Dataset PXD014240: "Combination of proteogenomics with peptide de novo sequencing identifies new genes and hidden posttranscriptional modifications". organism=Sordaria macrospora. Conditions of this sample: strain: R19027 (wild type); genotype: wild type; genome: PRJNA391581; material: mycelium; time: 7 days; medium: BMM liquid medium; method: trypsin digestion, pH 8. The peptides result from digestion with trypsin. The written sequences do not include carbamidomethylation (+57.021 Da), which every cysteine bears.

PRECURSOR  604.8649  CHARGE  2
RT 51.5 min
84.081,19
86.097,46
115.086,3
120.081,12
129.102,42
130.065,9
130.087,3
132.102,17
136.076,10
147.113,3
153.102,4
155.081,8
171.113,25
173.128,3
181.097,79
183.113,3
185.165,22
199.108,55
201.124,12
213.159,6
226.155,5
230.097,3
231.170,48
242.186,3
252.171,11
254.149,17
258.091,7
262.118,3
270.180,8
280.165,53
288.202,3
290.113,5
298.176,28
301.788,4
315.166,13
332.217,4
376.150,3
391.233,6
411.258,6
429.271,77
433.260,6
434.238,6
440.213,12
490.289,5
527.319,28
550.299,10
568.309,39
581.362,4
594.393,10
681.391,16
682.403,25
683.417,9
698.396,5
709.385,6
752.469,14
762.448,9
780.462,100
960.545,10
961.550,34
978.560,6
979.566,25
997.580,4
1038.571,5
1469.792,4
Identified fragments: 132.10 -> y1+, 231.17 -> y2+, 332.22 -> y3+, 429.27 -> y4+, 213.16 -> b2+, 527.32 -> b5+, 681.39 -> b7+, 780.46 -> b8+, 978.56 -> b10+, 411.26 -> y4-H2O+, 762.45 -> b8-H2O+, 960.55 -> b10-H2O+, 185.17 -> a2+, 752.47 -> a8+, 155.08 -> internal PG, 171.11 -> internal PT-CO, 173.13 -> internal TV-CO, 181.10 -> internal PT-H2O, 183.11 -> internal TV-H2O, 199.11 -> internal PT, 201.12 -> internal TV, 242.19 -> internal LK, 254.15 -> internal PGV, 280.17 -> internal VPT-H2O, 298.18 -> internal VPT, 315.17 -> internal KGE, 84.08 -> K-NH3 immonium, 86.10 -> L/I immonium
Plausible peptides:
#1 VLKGEPGVPTVL, probability 0.99
Monoisotopic mass: 1207.7176 Da; Explained intensity: 67%; Protein's organism: Sordaria macrospora; Residues the ladder does not order: V1-L2, K3-E5, P6-G7